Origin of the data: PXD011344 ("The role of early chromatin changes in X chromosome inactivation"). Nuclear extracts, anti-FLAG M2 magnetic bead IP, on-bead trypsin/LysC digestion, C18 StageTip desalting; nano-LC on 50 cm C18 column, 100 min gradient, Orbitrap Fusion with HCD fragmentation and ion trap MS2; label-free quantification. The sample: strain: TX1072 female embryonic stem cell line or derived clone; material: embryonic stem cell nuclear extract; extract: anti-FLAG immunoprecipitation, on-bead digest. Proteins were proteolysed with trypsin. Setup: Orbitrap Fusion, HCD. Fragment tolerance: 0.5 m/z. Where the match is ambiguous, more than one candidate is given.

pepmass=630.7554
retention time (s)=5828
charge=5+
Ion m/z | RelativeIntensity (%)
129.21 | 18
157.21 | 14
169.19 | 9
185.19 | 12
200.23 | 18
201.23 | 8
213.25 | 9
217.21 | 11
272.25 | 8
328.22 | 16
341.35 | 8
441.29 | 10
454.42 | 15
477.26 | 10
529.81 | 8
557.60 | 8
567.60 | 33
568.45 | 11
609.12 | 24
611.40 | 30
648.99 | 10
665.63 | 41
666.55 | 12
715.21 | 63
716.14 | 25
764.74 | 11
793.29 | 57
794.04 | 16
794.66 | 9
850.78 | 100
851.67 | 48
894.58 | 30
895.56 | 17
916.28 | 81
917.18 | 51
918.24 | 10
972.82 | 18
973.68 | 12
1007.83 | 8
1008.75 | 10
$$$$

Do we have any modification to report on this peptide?
No, there is none to report.

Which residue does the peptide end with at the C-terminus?
R, arginine.

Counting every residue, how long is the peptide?
Residues: 29.

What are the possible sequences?
LKVILPDDIGAALMDGVVLCHLANHIRPR (98%)

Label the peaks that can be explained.
157.21 → y1-H2O
272.25 → y2
341.35 → b3
454.42 → b4
557.60 → y9 2+
567.60 → b5 or y15 3+
609.12 → y10 2+
611.40 → y16 3+
648.99 → y17 3+
665.63 → y11 2+
715.21 → y12 2+ or y20 3+
764.74 → y13 2+
793.29 → y14 2+
850.78 → y15 2+
894.58 → b8
895.56 → b8 13C
916.28 → y16 2+
972.82 → y17 2+
1007.83 → b9 or y18 2+

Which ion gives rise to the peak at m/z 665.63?
mz=665.63; ion=y11 2+; description=the last 11 residues (LCHLANHIRPR), charge 2+